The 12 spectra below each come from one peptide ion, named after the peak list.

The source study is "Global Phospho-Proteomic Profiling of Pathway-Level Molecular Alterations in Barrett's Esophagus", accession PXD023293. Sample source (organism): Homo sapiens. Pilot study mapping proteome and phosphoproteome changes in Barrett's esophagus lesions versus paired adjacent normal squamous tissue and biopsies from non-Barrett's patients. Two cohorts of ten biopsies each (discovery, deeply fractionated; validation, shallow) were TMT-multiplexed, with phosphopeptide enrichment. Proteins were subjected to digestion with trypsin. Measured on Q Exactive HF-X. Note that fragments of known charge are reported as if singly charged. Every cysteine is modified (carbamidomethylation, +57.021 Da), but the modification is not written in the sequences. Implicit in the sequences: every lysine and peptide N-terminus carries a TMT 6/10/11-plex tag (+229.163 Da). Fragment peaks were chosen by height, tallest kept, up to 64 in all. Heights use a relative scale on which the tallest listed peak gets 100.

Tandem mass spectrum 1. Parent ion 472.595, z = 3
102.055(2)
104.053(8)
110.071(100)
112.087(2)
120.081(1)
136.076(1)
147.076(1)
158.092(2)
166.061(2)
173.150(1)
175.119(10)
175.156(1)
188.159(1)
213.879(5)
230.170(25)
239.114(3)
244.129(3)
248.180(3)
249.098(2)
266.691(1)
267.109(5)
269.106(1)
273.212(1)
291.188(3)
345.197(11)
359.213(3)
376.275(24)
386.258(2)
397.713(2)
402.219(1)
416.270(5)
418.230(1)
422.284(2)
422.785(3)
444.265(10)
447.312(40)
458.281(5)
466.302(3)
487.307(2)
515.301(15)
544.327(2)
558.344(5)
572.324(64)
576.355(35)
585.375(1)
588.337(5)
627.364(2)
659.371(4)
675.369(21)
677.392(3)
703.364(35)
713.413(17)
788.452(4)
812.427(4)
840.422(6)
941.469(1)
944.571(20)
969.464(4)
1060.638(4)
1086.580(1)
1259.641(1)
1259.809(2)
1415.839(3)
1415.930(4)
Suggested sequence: DVAGMHEAK, probability 0.99
Bond coverage: 8 of 8 | Neutral mass: 1414.763 Da | Order not shown by the fragments: none
Matched peaks:
- imm. E, 102.055
- imm. M, 104.053
- imm. H, 110.071
- intact tag, 230.170
- int. HE-CO, 239.114
- int. HE-H2O, 249.098
- int. HE, 267.109
- int. MH, 269.106
- b1, 345.197
- y1, 376.275
- a2, 416.270
- b2, 444.265
- y2, 447.312
- a3, 487.307
- b3, 515.301
- a4, 544.327
- y3-H2O, 558.344
- b4, 572.324
- y3, 576.355
- a5, 675.369
- b5, 703.364
- y4, 713.413
- a6, 812.427
- b6, 840.422
- a7, 941.469
- b7, 969.464

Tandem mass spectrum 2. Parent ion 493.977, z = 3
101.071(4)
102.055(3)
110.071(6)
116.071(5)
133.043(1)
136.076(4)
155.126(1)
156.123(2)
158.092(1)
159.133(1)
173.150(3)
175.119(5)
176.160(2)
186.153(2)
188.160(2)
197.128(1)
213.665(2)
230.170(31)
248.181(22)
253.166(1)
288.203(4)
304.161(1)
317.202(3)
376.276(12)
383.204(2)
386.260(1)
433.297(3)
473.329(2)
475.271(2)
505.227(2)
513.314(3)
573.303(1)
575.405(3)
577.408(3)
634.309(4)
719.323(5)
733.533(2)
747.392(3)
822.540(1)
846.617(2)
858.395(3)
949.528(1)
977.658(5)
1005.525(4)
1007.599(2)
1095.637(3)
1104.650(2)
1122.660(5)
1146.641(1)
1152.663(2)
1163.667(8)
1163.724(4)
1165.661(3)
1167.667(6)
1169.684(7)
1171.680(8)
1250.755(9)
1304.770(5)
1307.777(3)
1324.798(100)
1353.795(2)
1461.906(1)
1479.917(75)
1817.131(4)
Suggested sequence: SGEMIKK, probability 0.90
Bond coverage: 5 of 6 | Neutral mass: 1478.909 Da | Order not shown by the fragments: G2-E3
Matched peaks:
- imm. E, 102.055
- intact tag, 230.170
- b1, 317.202
- y1, 376.276
- a3, 475.271
- b4, 634.309
- y2, 733.533
- b5, 747.392
- y3, 846.617
- y4, 977.658
- b6, 1104.650
- y6, 1163.724
- parent, 1479.917

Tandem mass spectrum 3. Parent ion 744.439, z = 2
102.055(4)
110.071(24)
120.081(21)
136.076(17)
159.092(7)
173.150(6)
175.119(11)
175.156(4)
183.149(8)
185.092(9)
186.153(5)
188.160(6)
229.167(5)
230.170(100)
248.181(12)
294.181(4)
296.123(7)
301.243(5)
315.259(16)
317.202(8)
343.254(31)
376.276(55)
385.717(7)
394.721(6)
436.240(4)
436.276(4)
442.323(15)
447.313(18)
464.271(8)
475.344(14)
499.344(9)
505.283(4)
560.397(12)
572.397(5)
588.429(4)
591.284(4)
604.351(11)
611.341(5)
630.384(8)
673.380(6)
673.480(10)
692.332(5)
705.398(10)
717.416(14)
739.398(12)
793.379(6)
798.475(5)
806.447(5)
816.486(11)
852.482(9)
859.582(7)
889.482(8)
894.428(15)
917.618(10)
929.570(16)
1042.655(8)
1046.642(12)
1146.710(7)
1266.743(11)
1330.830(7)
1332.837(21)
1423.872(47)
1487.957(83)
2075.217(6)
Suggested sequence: SFFQLLM(ox)K, probability 0.90
Bond coverage: 6 of 7 | Neutral mass: 1486.863 Da | Order not shown by the fragments: L6-M7
Matched peaks:
- imm. F, 120.081
- intact tag, 230.170
- b1, 317.202
- y1, 376.276
- a2, 436.276
- b2, 464.271
- y3-CH4SO, 572.397
- b3, 611.341
- b4, 739.398
- b5, 852.482

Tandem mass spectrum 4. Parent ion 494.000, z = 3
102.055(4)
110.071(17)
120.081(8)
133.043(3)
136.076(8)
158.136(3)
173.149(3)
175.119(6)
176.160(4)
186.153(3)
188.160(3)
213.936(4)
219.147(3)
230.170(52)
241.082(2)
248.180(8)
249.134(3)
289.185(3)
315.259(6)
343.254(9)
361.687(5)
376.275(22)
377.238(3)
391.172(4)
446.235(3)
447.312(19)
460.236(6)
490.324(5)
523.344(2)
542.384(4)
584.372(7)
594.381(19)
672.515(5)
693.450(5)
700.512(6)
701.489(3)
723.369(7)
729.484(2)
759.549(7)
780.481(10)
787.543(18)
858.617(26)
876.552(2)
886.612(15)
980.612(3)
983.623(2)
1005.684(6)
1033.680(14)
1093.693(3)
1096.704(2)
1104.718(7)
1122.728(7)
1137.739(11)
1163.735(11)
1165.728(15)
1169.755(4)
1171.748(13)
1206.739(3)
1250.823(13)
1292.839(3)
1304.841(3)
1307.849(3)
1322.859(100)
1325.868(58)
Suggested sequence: LKSVFAK, probability 0.99
Bond coverage: 6 of 6 | Neutral mass: 1478.978 Da | Order not shown by the fragments: none
Matched peaks:
- imm. F, 120.081
- intact tag, 230.170
- a1, 315.259
- b1, 343.254
- y1, 376.275
- y2, 447.312
- y3, 594.381
- a2, 672.515
- y4, 693.450
- b2, 700.512
- a3, 759.549
- y5, 780.481
- b3, 787.543
- a4, 858.617
- b4, 886.612
- a5, 1005.684
- b5, 1033.680
- b6, 1104.718
- y6, 1137.739

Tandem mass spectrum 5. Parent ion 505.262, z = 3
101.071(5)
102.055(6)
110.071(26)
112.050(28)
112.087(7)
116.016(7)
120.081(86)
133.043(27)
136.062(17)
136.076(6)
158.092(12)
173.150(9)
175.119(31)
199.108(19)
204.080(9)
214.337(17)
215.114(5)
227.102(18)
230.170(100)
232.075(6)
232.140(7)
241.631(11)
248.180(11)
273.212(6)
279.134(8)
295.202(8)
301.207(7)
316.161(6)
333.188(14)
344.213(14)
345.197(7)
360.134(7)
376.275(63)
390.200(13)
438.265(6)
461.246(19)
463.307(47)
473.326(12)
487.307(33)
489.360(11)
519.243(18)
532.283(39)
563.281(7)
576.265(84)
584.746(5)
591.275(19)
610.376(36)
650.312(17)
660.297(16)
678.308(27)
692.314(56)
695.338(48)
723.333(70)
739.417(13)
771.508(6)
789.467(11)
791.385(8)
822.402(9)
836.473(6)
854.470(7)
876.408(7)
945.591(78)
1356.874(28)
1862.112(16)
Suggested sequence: NCSSPEFSK, probability 0.99
Bond coverage: 7 of 8 | Neutral mass: 1512.764 Da | Order not shown by the fragments: C2-S3
Matched peaks:
- imm. E, 102.055
- imm. F, 120.081
- imm. C(cam), 133.043
- intact tag, 230.170
- b1, 344.213
- y1, 376.275
- y2, 463.307
- a3, 563.281
- b3, 591.275
- y3, 610.376
- a4, 650.312
- b4-H2O, 660.297
- b4, 678.308
- y4, 739.417
- y5, 836.473

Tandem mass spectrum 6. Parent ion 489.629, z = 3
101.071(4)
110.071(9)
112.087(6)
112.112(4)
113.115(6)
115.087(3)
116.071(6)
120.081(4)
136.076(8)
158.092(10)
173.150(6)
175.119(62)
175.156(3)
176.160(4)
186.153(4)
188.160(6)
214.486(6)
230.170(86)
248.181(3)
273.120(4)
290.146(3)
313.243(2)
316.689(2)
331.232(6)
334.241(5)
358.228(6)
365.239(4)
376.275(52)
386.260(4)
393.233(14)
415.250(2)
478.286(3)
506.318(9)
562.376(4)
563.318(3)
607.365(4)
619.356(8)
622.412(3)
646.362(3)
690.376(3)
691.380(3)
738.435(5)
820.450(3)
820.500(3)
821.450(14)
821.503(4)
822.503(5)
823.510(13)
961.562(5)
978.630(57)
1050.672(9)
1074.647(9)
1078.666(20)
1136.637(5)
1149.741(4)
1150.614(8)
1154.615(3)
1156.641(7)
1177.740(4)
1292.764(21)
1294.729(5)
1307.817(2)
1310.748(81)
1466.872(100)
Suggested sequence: YLTNKVDR, probability 0.99
Bond coverage: 6 of 7 | Neutral mass: 1465.865 Da | Order not shown by the fragments: N4-K5
Matched peaks:
- imm. R-NH3, 112.087
- imm. Y, 136.076
- y1-NH3, 158.092
- y1, 175.119
- intact tag, 230.170
- y2-NH3, 273.120
- y2, 290.146
- a1, 365.239
- b1, 393.233
- b2, 506.318
- b3, 607.365
- y6, 961.562
- a5, 1050.672
- y7, 1074.647
- b5, 1078.666
- a6, 1149.741
- b6, 1177.740
- b7, 1292.764
- parent, 1466.872

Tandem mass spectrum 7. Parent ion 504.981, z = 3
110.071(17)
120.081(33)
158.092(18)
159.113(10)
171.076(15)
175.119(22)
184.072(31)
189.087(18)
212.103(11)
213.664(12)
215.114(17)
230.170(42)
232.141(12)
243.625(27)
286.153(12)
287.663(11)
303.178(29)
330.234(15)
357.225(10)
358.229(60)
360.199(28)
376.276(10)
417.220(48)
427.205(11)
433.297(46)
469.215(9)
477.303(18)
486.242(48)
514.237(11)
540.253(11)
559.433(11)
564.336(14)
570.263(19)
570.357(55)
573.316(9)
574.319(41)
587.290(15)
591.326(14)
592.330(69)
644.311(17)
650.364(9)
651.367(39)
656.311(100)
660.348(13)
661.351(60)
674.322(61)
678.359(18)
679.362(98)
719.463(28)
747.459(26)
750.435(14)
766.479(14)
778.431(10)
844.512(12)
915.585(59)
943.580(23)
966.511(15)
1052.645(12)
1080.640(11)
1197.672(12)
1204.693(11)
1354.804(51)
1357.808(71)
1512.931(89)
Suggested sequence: KCPVHGK, probability 0.90
Bond coverage: 5 of 6 | Neutral mass: 1511.921 Da | Order not shown by the fragments: K1-C2
Matched peaks:
- imm. H, 110.071
- intact tag, 230.170
- y1, 376.276
- y2, 433.297
- a1, 559.433
- y3, 570.357
- a2, 719.463
- b2, 747.459
- y5, 766.479
- b3, 844.512
- a4, 915.585
- b4, 943.580
- a5, 1052.645
- b5, 1080.640
- parent, 1512.931

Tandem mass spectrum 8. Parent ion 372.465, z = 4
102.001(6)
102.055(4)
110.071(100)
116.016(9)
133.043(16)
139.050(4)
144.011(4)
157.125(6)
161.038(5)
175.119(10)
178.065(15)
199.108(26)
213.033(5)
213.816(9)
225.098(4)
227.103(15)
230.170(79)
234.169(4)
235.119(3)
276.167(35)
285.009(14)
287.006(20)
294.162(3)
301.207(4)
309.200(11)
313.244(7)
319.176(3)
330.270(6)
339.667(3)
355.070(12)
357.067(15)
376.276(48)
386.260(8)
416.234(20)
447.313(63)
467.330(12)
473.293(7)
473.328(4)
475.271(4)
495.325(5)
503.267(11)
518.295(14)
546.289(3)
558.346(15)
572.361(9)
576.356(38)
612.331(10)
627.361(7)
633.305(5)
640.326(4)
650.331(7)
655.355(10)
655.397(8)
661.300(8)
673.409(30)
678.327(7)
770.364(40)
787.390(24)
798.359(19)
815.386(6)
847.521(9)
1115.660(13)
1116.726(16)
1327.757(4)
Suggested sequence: ADSHVKDTR, probability 0.99
Bond coverage: 6 of 8 | Neutral mass: 1485.831 Da | Order not shown by the fragments: V5-D7
Matched peaks:
- imm. H, 110.071
- y1, 175.119
- intact tag, 230.170
- y2, 276.167
- b1, 301.207
- b2, 416.234
- a3, 475.271
- b3, 503.267
- int. VKD, 572.361
- a4, 612.331
- b4, 640.326
- int. VKDT, 673.409
- y5, 847.521

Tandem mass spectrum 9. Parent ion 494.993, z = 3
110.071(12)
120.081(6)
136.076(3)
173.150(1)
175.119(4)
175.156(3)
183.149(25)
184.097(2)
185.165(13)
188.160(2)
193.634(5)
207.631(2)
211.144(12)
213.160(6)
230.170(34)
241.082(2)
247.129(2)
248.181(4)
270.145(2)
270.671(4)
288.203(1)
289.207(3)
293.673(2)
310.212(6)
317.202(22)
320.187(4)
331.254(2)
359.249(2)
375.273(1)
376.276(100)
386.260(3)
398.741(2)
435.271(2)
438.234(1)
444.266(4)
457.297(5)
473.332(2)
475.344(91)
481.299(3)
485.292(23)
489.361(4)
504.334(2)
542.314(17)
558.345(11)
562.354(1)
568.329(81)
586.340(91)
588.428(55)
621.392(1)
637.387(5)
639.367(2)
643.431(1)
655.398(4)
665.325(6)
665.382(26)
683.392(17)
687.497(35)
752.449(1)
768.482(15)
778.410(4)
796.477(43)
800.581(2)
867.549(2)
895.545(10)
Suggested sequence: SPATPIVLVK, probability 0.99
Bond coverage: 8 of 9 | Neutral mass: 1481.957 Da | Order not shown by the fragments: P2-A3
Matched peaks:
- int. PI-CO, 183.149
- int. IV-CO, 185.165
- int. PI, 211.144
- int. IV, 213.160
- intact tag, 230.170
- int. PAT, 270.145
- a1, 289.207
- int. PIV, 310.212
- b1, 317.202
- y1-NH3, 359.249
- y1, 376.276
- a2, 386.260
- a3, 457.297
- y2, 475.344
- b3, 485.292
- a4, 558.345
- b4-H2O, 568.329
- b4, 586.340
- y3, 588.428
- a5, 655.398
- b5-H2O, 665.382
- b5, 683.392
- y4, 687.497
- a6, 768.482
- b6, 796.477
- y5, 800.581
- a7, 867.549
- b7, 895.545

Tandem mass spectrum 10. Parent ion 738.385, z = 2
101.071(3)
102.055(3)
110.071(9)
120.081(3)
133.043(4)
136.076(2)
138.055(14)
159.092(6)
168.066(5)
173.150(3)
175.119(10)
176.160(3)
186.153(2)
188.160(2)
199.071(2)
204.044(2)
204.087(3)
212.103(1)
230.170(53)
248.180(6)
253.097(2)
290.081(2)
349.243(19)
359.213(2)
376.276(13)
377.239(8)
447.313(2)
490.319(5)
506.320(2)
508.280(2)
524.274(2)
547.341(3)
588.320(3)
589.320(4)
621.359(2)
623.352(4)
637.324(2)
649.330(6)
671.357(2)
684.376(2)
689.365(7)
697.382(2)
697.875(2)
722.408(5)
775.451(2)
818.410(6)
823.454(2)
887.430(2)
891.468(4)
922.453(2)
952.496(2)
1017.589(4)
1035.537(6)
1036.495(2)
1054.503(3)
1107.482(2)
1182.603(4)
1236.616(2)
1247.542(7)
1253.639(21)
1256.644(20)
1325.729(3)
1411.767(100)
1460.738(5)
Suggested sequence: FM(ox)ETTMNK, probability 0.90
Bond coverage: 7 of 7 | Neutral mass: 1474.755 Da | Order not shown by the fragments: none
Matched peaks:
- imm. E, 102.055
- imm. F, 120.081
- intact tag, 230.170
- a1, 349.243
- y1, 376.276
- b1, 377.239
- y2, 490.319
- b2, 524.274
- b3-CH4SO, 589.320
- y3, 621.359
- y4, 722.408
- y5, 823.454
- b6-CH4SO, 922.453
- y6, 952.496
- y7-CH4SO, 1035.537
- b7-CH4SO, 1036.495

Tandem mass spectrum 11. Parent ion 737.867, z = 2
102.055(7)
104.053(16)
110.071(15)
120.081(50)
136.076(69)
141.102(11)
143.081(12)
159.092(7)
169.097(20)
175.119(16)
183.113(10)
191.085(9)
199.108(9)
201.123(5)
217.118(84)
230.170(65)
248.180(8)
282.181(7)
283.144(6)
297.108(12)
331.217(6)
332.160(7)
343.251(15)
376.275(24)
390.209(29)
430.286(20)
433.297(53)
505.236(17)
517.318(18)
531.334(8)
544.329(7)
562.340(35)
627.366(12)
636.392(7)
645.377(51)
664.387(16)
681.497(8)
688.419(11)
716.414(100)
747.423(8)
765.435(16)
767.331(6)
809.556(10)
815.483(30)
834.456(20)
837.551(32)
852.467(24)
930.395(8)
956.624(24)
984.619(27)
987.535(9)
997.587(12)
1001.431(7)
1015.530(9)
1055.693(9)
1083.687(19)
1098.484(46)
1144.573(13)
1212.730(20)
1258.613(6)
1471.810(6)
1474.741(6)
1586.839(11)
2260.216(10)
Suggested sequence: LSSFTSYENPT, probability 0.99
Bond coverage: 9 of 10 | Neutral mass: 1473.719 Da | Order not shown by the fragments: P10-T11
Matched peaks:
- y1-H2O, 102.055
- imm. F, 120.081
- imm. Y, 136.076
- y2-H2O, 199.108
- y2, 217.118
- intact tag, 230.170
- b1, 343.251
- b2, 430.286
- b3, 517.318
- a4, 636.392
- b4, 664.387
- b5-H2O, 747.423
- b5, 765.435
- b6-H2O, 834.456
- b6, 852.467
- a7, 987.535
- b7, 1015.530
- b8, 1144.573
- b9, 1258.613

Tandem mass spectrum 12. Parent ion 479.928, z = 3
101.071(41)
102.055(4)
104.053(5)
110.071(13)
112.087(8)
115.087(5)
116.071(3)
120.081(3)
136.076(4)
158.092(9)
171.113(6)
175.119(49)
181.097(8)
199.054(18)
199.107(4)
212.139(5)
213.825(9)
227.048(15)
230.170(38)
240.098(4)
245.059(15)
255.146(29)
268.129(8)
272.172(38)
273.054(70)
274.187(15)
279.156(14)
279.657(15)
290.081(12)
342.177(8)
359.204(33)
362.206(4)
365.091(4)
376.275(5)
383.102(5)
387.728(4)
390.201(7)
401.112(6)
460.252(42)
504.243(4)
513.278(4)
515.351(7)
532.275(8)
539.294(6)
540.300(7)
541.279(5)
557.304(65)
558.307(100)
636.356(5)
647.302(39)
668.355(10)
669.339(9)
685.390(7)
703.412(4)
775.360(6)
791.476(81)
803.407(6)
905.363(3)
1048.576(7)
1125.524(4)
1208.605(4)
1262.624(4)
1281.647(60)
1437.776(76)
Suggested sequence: CAADAGMKR, probability 0.98
Bond coverage: 5 of 8 | Neutral mass: 1436.762 Da | Order not shown by the fragments: A5-G6, M7-K8
Matched peaks:
- imm. M, 104.053
- imm. R-NH3, 112.087
- y1-NH3, 158.092
- y1, 175.119
- intact tag, 230.170
- a1, 362.206
- y5-NH3 2+, 387.728
- b1, 390.201
- y2-NH3, 515.351
- b3, 532.275
- b4, 647.302
- y4-NH3, 703.412
- b6, 775.360
- y5, 791.476
- y8, 1048.576
- parent, 1437.776